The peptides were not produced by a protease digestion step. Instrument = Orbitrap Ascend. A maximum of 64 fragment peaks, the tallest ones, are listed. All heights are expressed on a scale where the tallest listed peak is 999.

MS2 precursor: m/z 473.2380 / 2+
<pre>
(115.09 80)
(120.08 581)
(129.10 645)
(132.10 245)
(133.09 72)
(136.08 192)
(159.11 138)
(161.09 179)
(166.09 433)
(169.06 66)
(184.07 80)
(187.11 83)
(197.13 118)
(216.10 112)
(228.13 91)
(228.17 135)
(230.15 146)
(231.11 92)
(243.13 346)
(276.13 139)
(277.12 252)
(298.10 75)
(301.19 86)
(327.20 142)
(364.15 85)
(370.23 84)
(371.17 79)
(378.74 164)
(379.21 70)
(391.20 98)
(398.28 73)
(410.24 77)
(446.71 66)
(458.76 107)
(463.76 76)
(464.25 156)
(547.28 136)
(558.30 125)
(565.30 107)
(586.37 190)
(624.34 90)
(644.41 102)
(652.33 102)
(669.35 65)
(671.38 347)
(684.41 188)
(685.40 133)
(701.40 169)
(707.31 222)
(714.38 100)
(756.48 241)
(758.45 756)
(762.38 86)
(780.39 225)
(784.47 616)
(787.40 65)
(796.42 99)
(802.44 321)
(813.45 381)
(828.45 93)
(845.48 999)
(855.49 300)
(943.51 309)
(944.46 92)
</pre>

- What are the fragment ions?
  120.08  immonium F
136.08  immonium Y
166.09  y1
230.15  b2
276.13  y2-H2O
277.12  y2-NH3
301.19  b3
364.15  y3-NH3
464.25  b4
547.28  b5-H2O
565.30  b5
624.34  a6
652.33  b6
762.38  b7-H2O
780.39  b7

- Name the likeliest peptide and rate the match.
  TKAYTSQF
Confidence: 99%

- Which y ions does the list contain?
  y1.

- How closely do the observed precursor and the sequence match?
  The deviation from the calculated m/z of 473.2374 is +1.2 ppm.

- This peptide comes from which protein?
  Glutamine--fructose-6-phosphate aminotransferase [isomerizing] 1 (GFPT1, Q06210), residues 493 to 500 (not unique: other genes encoding it, 1).

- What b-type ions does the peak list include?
  b2, b3, b4, b5, b6 and b7.